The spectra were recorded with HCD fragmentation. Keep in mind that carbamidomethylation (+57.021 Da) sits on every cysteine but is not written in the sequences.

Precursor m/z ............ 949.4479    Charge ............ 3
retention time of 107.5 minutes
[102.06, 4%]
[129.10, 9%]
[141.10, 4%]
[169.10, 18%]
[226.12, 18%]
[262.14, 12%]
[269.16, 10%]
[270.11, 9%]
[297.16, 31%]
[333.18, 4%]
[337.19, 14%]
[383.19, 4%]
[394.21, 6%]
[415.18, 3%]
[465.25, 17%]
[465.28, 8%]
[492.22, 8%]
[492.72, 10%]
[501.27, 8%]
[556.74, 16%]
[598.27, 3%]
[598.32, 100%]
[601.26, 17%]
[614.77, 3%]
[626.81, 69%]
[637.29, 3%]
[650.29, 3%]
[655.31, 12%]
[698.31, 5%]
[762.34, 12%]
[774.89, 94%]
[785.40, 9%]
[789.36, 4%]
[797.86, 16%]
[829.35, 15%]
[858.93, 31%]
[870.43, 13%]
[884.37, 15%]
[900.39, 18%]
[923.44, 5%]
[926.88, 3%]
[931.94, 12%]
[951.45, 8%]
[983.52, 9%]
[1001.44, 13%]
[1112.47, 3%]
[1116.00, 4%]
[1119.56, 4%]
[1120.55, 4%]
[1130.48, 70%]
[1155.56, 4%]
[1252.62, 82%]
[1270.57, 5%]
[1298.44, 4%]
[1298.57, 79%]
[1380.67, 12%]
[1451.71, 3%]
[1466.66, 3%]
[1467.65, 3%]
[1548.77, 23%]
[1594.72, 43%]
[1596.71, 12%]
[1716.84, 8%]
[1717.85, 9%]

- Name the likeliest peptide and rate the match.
  DRAEEPMATEPAPAGAPGDLGSQPPAAKD (99%)

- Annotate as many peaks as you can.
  {"immonium E": 102.06, "internal PA-CO": 141.10, "internal PA": 169.10, "internal QP": 226.12, "y2": 262.14, "internal PGD": 270.11, "internal APAG": 297.16, "y3": 333.18, "internal PAPA": 337.19, "internal PGDL": 383.19, "internal QPPA": 394.21, "b7 2+": 415.18, "internal PAPAGA": 465.25, "internal PPAAK": 465.28, "b9-H2O 2+": 492.22, "b9-H2O 2+ isotope": 492.72, "y5": 501.27, "b10-H2O 2+": 556.74, "y6": 598.32, "b5": 601.26, "y13 2+": 626.81, "b6": 698.31, "b15 2+": 762.34, "y17 2+": 774.89, "b16 2+": 797.86, "b7": 829.35, "y19 2+": 858.93, "y9": 870.43, "b8": 900.39, "y10": 983.52, "b9": 1001.44, "b10-H2O": 1112.47, "b23-H2O 2+": 1116.00, "b10": 1130.48, "y12": 1155.56, "y13": 1252.62, "a12": 1270.57, "b12": 1298.57, "y15": 1380.67, "y16": 1451.71, "b14": 1466.66, "b14 isotope": 1467.65, "y17": 1548.77, "b16": 1594.72}

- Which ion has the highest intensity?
  The signal at m/z 598.32 is annotated y6: the last 6 residues (PPAAKD), charge 1+.

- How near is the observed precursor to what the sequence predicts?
  From the calculated m/z, 949.4469, an error of +1.1 ppm follows.

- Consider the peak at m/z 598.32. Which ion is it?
  At m/z 598.32 the ion is y6, which denotes the last 6 residues (PPAAKD), charge 1+.

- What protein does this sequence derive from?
  Clustered mitochondria protein homolog (CLUH, O75153), residues 1274 to 1302.